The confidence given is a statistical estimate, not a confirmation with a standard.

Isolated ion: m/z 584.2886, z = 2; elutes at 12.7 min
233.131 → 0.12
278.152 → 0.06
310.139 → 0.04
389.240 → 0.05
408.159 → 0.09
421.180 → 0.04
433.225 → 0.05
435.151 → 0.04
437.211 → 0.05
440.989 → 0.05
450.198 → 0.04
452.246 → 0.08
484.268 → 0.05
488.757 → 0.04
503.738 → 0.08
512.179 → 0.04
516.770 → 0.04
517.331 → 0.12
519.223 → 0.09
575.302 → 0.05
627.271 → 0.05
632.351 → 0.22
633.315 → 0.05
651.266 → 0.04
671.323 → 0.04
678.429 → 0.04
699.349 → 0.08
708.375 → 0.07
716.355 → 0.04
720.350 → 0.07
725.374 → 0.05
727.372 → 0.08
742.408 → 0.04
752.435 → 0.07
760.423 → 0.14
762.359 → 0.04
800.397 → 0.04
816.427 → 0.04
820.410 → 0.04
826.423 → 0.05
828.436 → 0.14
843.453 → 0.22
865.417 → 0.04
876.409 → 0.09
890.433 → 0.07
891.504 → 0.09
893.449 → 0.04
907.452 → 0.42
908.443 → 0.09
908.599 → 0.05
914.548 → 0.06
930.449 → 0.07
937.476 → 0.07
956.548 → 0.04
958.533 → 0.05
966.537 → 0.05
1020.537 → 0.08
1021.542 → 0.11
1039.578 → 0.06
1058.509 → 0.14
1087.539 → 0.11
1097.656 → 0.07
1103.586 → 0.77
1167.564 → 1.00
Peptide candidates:
1. M(+15.99)IM(+15.99)QDKLEK 0.99
PTMs: oxidation on M1 and oxidation on M3
Calculated monoisotopic mass: 1166.5675 Da
Precursor mass error: -4.2 ppm
Matched intensity: 41%
Backbone bonds with an ion: 6 of 8
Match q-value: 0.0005
Measured neutral mass: 1166.563 Da
Peak assignments: 389.240 (y3), 517.331 (y4), 632.351 (y5), 760.423 (y6), 907.452 (y7), 1020.537 (y8), 408.159 (b3), 742.408 (y6-H2O), 843.453 (y7-CH4SO), 890.433 (y7-NH3), 233.131 (a2), 1167.564 (parent), 519.223 (int M(+15.99)QDK)

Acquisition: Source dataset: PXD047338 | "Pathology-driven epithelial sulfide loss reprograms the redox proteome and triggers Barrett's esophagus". The sample is from Homo sapiens. Sample conditions: material: esophageal biopsy. Protease: trypsin. Measured on timsTOF Pro 2.